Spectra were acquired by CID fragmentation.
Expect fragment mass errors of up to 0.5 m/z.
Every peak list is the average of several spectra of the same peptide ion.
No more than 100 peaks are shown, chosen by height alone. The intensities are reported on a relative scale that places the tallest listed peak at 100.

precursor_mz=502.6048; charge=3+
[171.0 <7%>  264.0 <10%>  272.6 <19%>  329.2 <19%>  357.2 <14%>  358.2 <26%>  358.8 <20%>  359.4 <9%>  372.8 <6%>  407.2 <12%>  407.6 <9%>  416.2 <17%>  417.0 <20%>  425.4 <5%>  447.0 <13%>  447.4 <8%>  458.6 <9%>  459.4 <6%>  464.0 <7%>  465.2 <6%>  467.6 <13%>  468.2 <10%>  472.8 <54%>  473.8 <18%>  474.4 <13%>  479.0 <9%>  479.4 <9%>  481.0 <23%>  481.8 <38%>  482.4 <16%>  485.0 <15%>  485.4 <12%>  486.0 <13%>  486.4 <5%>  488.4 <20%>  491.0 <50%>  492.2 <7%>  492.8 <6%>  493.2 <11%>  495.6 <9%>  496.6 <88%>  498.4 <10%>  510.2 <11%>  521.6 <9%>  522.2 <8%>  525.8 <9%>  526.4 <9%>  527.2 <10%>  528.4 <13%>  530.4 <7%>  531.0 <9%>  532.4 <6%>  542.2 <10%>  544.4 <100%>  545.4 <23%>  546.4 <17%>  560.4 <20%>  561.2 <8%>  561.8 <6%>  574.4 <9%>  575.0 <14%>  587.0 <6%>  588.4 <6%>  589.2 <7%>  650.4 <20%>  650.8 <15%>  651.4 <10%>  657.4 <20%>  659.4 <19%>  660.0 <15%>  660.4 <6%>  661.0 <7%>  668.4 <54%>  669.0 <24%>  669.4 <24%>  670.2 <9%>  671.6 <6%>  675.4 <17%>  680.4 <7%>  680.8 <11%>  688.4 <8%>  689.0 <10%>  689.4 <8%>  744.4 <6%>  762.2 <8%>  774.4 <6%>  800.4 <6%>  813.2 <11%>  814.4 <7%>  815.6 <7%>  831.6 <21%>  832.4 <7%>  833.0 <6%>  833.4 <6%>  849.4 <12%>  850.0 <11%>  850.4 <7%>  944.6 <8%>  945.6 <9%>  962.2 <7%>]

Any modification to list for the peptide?
None to report.

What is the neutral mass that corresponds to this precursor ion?
(m/z − 1.00728) × 3 = 1504.793 Da.

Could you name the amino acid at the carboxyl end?
It is lysine (K).

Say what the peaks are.
358.2 y3, 544.4 y4, 657.4 y5, 530.4 y9(2+), 587.0 y10(2+), 668.4 y11(2+), 447.4 b4, 560.4 b5, 675.4 b6, 849.4 b8, 425.4 b8(2+), 481.8 b9(2+), 575.0 b10(2+), 680.4 b12(2+), 472.8 b9-H2O(2+), 532.4 a5, 329.2 y5(2+) or b6-H2O(2+), 416.2 y7(2+) or b8-H2O(2+), 496.6 prec-H2O(3+), 545.4 y4 13C

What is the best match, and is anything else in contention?
AVYLLDSSIWPNK (confidence 0.99)

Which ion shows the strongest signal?
The ion y4 gives the peak at m/z 544.4; it corresponds to the last 4 residues (WPNK), charge 1+.

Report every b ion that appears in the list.
b4, b5, b6, b8, b9, b10 and b12.

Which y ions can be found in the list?
y3, y4, y5, y9, y10 and y11.